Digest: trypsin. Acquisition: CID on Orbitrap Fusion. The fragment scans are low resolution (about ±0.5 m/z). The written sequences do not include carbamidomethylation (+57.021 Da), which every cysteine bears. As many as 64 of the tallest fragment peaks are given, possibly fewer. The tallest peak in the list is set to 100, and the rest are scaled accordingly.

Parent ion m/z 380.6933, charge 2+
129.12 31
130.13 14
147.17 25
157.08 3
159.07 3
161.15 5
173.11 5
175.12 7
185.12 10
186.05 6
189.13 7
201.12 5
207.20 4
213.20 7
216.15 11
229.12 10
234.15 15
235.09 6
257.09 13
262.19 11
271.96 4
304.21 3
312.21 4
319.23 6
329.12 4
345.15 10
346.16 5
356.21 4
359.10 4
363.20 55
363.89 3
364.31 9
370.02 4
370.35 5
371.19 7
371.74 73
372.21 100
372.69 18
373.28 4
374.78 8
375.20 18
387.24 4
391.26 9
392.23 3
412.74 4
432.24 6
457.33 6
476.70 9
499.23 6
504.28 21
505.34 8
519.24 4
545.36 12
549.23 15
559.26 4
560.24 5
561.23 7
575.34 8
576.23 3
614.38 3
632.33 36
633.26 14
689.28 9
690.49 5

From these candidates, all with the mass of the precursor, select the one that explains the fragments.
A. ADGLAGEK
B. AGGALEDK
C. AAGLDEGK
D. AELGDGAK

It is B, AGGALEDK.

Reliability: 99%
Peaks accounted for:
129.12: b2+
147.17: y1+
229.12: a4+
257.09: b4+
262.19: y2+
345.15: y7++
370.35: b5+
371.74: precursor-H2O++
391.26: y3+
392.23: y3+ 13C
499.23: b6+
504.28: y4+
505.34: y4+ 13C
575.34: y5+
576.23: y5+ 13C
632.33: y6+
633.26: y6+ 13C
689.28: y7+